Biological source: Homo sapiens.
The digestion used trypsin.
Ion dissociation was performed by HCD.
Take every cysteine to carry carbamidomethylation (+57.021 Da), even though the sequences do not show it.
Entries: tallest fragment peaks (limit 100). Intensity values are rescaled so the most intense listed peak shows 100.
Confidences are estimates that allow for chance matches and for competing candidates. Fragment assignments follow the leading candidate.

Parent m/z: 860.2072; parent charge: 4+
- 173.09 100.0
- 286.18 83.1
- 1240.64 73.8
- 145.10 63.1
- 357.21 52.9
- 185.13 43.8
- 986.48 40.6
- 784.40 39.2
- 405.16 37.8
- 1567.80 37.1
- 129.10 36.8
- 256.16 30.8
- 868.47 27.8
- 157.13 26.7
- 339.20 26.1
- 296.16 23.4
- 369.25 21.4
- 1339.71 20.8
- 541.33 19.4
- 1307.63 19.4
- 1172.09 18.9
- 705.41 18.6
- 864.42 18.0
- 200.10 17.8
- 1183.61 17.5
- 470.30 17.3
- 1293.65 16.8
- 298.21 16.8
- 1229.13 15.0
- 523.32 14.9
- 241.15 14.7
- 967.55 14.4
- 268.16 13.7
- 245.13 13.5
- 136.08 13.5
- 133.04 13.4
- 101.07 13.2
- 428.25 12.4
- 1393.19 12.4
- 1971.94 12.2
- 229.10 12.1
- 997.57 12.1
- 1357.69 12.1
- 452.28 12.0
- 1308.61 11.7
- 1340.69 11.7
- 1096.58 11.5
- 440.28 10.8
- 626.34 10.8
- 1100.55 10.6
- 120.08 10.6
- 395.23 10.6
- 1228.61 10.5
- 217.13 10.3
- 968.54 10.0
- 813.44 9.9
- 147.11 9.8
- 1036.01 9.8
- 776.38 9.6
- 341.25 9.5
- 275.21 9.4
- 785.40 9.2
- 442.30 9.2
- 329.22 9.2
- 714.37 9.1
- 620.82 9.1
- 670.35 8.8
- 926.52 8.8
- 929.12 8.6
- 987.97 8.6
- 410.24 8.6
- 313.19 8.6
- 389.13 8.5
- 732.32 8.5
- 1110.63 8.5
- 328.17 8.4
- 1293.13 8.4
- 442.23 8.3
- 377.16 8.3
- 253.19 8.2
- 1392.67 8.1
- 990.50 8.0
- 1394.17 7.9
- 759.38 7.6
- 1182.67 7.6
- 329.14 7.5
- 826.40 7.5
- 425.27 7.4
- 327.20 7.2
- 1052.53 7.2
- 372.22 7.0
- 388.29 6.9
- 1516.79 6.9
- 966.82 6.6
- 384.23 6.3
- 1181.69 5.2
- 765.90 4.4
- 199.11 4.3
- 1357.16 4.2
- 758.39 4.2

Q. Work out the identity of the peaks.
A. 147.11: y1 +K, 275.21: y2 +K, 388.29: y3 +I, 705.41: y6 +STE, 868.47: y7 +Y, 967.55: y8 +V, 1096.58: y9 +E, 1183.61: y10 +S, 1240.64: y11 +G, 620.82: y11++, 1339.71: y12 +V, 670.35: y12++, 1567.80: y14 +PM, 784.40: y14++, 864.42: y15++ +C, 1971.94: y17 +PF, 986.48: y17++, 1036.01: y18++ +V, 1172.09: y21++ +GSK, 1228.61: y22++ +L, 1293.13: y23++ +E, 173.09: b2 +TA, 286.18: b3 +L, 357.21: b4 +A, 470.30: b5 +L, 541.33: b6 +A, 129.10: y1-H2O, 268.16: b3-H2O, 339.20: b4-H2O, 452.28: b5-H2O, 523.32: b6-H2O, 145.10: a2, 329.22: a4, 442.30: a5, 157.13: int. AL-CO, 185.13: int. AL, 200.10: int. AQ, 217.13: int. PF-CO, 229.10: int. PM, 245.13: int. PF, 256.16: int. ALA, 298.21: int. LAL, 313.19: int. IAQ, 328.17: int. PMV, 329.14: int. AQE, 369.25: int. ALAL, 372.22: int. GSKV, 384.23: int. AIAQ, 389.13: int. CPM, 405.16: int. PFC, 442.23: int. IAQE, 732.32: int. PFCPMV, 101.07: Imm-Q, 120.08: Imm-F, 133.04: Imm-C(cam), 136.08: Imm-Y

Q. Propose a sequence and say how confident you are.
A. TALALAIAQELGSKVPFCPMVGSEVYSTEIKK
P(correct): 99%